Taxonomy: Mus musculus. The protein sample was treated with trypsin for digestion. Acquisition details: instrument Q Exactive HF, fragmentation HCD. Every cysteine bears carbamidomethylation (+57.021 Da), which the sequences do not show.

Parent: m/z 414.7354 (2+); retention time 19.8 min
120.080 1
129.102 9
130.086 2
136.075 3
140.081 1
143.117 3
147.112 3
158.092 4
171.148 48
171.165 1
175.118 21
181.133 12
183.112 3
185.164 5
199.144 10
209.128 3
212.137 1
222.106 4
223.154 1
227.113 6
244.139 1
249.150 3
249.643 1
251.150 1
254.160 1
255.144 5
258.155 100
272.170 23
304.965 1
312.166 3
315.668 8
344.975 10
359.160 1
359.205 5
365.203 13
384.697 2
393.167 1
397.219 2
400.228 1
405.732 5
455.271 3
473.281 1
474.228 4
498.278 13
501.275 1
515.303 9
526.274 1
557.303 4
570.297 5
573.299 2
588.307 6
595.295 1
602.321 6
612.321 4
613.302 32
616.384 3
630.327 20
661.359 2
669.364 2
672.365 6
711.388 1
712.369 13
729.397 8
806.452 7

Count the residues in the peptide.
It contains 7 residues.

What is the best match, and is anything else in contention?
1) VVDSRPR, high, 95%

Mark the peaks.
y1-NH3: 158.092
a2: 171.148
y1: 175.118
b2-H2O: 181.133
b2: 199.144
SR internal: 244.139
y4-H2O²⁺: 249.150
y4-NH3²⁺: 249.643
y2-H2O: 254.160
y2-NH3: 255.144
y4²⁺: 258.155
y2: 272.170
y5²⁺: 315.668
y6²⁺: 365.203
prec-H2O²⁺: 405.732
y4-NH3: 498.278
y4: 515.303
b5: 557.303
y5-H2O: 612.321
y5-NH3: 613.302
y5: 630.327
y6-H2O: 711.388
y6-NH3: 712.369
y6: 729.397

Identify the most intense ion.
Identity of m/z 258.155: y4²⁺ - the last 4 residues (SRPR), charge 2+.

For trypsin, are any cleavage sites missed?
None.

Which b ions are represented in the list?
b2 and b5.

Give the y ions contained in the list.
y1, y2, y4, y5 and y6.